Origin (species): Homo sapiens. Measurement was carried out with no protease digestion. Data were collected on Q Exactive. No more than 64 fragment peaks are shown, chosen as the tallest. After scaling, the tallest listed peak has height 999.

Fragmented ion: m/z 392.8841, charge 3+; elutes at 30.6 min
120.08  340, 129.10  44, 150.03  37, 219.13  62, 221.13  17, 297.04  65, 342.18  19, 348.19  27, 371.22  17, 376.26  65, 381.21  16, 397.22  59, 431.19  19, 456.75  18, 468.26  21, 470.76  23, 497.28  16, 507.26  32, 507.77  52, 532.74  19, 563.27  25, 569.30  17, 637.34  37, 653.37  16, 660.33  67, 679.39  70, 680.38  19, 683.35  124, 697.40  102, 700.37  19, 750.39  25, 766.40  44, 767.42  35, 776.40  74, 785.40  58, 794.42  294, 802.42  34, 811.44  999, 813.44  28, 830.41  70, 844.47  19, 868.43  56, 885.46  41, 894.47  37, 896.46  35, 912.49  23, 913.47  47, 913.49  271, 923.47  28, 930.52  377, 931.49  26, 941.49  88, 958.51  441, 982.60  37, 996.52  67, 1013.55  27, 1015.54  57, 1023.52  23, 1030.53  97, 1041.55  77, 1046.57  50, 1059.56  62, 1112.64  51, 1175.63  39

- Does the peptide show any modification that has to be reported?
  None to report.

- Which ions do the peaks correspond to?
  219.13 = y2, 397.22 = b7-18^2, 468.26 = int(PRDV), 470.76 = b8-18^2, 497.28 = b4, 569.30 = int(PRDVT), 679.39 = b6-18, 680.38 = b6-17, 683.35 = int(PRDVTN), 697.40 = b6, 794.42 = b7-17, 811.44 = b7, 930.52 = a8, 941.49 = b8-17, 958.51 = b8, 1030.53 = y9-18, 1041.55 = b9-18, 1059.56 = b9

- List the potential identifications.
  1. KPRDVTNFTV - confident

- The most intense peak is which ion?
  m/z 811.44 corresponds to b7, i.e. the first 7 residues (KPRDVTN), charge 1+.

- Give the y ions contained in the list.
  y2.

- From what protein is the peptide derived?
  Transcription elongation factor SPT5 (SUPT5H, O00267), residues 650 to 659.

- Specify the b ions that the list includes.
  b4, b6, b7, b8 and b9.